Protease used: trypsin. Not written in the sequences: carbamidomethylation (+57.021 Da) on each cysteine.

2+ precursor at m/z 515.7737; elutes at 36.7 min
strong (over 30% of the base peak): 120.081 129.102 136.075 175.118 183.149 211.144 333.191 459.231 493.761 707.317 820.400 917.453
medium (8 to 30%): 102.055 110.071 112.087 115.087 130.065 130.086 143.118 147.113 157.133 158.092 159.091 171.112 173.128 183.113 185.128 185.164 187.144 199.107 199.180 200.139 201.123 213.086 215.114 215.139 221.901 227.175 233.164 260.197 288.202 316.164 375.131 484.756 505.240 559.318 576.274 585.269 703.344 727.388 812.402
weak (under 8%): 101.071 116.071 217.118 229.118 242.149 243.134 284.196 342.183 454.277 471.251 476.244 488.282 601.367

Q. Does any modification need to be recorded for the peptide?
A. Yes, specifically deamidation on N7.

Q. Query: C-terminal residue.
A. K, that is, lysine.

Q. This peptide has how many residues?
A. 9 residues in total.

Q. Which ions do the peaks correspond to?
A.
y1 147.113
y2 333.191
y4 505.240
y5 576.274
y6 707.317
y7 820.400
y8 917.453
y8^2+ 459.231
b2 211.144
y1-H2O 129.102
y1-NH3 130.086
y2-NH3 316.164
a2 183.149
int(PLM) 342.183
int(MAGN[Deamidated]) 375.131
int(PLMAGN[Deamidated]) 585.269
Imm-W 159.091

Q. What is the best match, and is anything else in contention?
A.
- IPLMAGN[Deamidated]WK (98%)

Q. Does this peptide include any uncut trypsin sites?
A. It has none.